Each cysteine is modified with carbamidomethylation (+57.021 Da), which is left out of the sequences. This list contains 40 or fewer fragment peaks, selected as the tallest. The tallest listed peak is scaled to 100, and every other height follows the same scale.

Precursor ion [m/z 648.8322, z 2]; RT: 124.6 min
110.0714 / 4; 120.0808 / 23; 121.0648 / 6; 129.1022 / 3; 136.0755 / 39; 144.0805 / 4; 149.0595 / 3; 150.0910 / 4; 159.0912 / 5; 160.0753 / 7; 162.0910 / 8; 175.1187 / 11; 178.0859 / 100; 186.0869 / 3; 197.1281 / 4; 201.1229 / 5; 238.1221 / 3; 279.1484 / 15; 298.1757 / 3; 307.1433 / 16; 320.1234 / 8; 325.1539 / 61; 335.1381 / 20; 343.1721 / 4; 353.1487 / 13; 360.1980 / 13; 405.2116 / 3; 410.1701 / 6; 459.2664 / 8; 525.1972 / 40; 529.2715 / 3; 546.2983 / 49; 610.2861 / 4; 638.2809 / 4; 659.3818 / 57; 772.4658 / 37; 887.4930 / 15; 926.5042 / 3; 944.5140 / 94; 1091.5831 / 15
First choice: [+42.0106]-YFGDIISVGQR 99%
Theoretical neutral mass: 1295.6510 Da
Precursor mass error: -0.9 ppm
Intensity explained: 88%
Cleavages seen: 9 of 10
From protein: Isochorismatase domain-containing protein 1 (ISOC1, Q96CN7)
Protein positions: 132-142
Protein's organism: Homo sapiens
Precursor neutral mass: 1295.650 Da
Order not shown by the fragments: G9-Q10
Ion assignments:
ion	m/z
F immonium	120.0808
Y immonium	136.0755
y1	175.1187
a1	178.0859
int(GQ)	186.0869
int(IS)	201.1229
int(FGD)	320.1234
a2	325.1539
b2-H2O	335.1381
y3-NH3	343.1721
b2	353.1487
y3	360.1980
b3	410.1701
y4	459.2664
b4	525.1972
y5-NH3	529.2715
y5	546.2983
a5	610.2861
b5	638.2809
y6	659.3818
y7	772.4658
y8	887.4930
y9-H2O	926.5042
y9	944.5140
y10	1091.5831

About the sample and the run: The sample is from Homo sapiens. The digestion used trypsin. Fragmentation was carried out by HCD.